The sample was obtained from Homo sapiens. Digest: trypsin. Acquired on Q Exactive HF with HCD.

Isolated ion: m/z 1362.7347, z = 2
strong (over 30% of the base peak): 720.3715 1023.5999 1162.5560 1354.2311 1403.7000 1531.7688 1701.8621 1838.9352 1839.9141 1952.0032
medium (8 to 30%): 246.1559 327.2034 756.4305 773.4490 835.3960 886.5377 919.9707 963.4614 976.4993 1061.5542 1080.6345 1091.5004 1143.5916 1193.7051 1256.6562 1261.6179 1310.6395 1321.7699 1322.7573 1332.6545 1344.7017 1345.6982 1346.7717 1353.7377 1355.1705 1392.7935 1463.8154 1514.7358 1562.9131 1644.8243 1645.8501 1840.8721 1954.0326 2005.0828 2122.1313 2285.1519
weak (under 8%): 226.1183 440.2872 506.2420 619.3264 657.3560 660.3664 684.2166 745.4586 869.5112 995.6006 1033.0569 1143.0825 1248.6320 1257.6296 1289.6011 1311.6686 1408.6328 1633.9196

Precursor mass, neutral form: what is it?
First m/z − 1.00728, then × 2: 2723.455 Da.

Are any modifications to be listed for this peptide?
No.

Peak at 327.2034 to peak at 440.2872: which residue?
The gap amounts to 113.0838; the matching residue is leucine or isoleucine (L/I) at residue mass 113.0841.

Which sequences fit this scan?
LVNLYGLLHGLQAAVAQQDTLMEAR [99%]

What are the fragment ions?
246.1559	y2
506.2420	y4
619.3264	y5
720.3715	y6
835.3960	y7
963.4614	y8
1091.5004	y9
1162.5560	y10
1261.6179	y11
1332.6545	y12
1403.7000	y13
1531.7688	y14
1644.8243	y15
1701.8621	y16
1838.9352	y17
919.9707	y17(2+)
1952.0032	y18
976.4993	y18(2+)
1033.0569	y19(2+)
2122.1313	y20
1061.5542	y20(2+)
2285.1519	y21
1143.0825	y21(2+)
1256.6562	y23(2+)
327.2034	b3
440.2872	b4
660.3664	b6
773.4490	b7
886.5377	b8
1023.5999	b9
1080.6345	b10
1193.7051	b11
1321.7699	b12
1392.7935	b13
1463.8154	b14
1562.9131	b15
1633.9196	b16
2005.0828	b19
1514.7358	y14-NH3
756.4305	b7-NH3
869.5112	b8-NH3
745.4586	a7
995.6006	a9
1353.7377	p-H2O(2+)
1354.2311	p-NH3(2+)
1143.5916	y21(2+) iso1

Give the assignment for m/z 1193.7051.
The identity of the m/z 1193.7051 peak is b11: the first 11 residues (LVNLYGLLHGL), charge 1+.

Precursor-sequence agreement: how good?
Taking 1362.7287 as the calculated m/z, the error equals +4.4 ppm.

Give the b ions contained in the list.
b3, b4, b6, b7, b8, b9, b10, b11, b12, b13, b14, b15, b16 and b19.

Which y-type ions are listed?
y2, y4, y5, y6, y7, y8, y9, y10, y11, y12, y13, y14, y15, y16, y17, y18, y19, y20, y21 and y23.